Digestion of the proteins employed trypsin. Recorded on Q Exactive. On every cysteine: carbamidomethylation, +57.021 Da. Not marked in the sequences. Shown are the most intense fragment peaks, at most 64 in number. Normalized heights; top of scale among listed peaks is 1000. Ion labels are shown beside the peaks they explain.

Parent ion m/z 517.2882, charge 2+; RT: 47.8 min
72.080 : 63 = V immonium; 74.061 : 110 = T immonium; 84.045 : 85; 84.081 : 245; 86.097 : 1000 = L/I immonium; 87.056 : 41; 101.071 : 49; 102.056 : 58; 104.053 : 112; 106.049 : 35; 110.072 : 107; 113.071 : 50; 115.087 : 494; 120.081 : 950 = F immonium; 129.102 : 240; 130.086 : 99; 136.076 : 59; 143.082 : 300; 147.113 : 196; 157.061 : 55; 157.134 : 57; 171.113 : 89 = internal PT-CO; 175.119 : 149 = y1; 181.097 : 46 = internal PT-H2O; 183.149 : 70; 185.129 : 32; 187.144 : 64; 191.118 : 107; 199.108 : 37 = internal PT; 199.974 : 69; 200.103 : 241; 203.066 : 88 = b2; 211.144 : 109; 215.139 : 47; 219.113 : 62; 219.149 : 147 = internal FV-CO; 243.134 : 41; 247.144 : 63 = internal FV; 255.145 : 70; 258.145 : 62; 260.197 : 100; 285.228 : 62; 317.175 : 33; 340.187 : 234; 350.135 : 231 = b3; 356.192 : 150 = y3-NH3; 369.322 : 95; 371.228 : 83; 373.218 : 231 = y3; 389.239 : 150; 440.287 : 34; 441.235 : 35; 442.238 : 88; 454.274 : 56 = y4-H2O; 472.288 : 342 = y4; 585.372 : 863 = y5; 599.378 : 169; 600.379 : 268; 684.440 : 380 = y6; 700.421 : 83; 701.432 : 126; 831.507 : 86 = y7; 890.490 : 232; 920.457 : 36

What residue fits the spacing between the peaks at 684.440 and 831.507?
For a gap of 147.067, the match is phenylalanine (F), with residue mass 147.068.

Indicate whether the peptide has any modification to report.
Nope.

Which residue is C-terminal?
Residue: arginine (R).

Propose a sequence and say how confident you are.
1. SDFVIVPTR	high

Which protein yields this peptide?
PSP1 C-terminal domain protein (TPHV1_80048, A0A0B7H230, Treponema phagedenis), residues 63 to 71; the same sequence is also encoded elsewhere (other genes: 1).

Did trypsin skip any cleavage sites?
No site was missed.

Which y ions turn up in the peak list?
y1, y3, y4, y5, y6 and y7.

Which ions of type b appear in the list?
b2 and b3.